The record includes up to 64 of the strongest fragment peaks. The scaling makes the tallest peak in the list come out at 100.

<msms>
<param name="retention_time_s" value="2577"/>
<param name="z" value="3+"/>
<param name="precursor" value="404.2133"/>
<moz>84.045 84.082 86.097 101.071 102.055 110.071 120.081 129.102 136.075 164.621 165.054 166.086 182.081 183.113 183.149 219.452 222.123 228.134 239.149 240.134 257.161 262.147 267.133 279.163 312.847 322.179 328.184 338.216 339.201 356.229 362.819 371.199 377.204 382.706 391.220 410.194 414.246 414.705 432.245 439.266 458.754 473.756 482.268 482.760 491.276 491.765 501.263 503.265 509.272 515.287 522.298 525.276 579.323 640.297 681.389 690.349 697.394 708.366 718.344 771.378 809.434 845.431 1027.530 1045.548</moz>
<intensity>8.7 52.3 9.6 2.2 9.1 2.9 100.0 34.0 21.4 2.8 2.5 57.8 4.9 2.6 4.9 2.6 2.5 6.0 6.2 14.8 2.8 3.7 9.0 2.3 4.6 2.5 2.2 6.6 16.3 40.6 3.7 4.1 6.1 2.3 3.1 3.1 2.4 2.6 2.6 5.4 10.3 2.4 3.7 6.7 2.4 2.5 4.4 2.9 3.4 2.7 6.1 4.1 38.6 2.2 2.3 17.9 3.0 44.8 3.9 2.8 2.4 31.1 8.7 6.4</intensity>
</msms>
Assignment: KQVM[+15.9949]EGRVTF (0.99)
Modifications: oxidation on M4
Monoisotopic mass: 1209.6176 Da
Matched intensity: 70%
Cleavages seen: 8 of 9
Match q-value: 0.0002
Species: Homo sapiens
Neutral mass: 1209.618 Da
Stretches of unproven order: K1-Q2
Peaks accounted for: b2-H2O(2+) (120.081); y1 (166.086); K-NH3 immonium (84.082); y6 (708.366); b3 (356.229); y5 (579.323); b7 (845.431); b3-NH3 (339.201); b2-NH3 (240.134); E immonium (102.055); y2 (267.133); b9-H2O (1027.530); E-H2O immonium (84.045); b3-H2O (338.216); b9 (1045.548); b2-H2O (239.149); y4 (522.298); int. QV (228.134); b4-CH4SO (439.266); b4 (503.265); b2 (257.161); b7-NH3(2+) (414.705); int. GRVT (414.246); Q immonium (101.071)

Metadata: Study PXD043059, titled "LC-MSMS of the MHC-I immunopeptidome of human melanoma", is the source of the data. The sample originates from Homo sapiens. Sample details: extract: MHC class I immunoprecipitated peptides. Undigested sample; no protease applied. Analysis was carried out on orbitrap.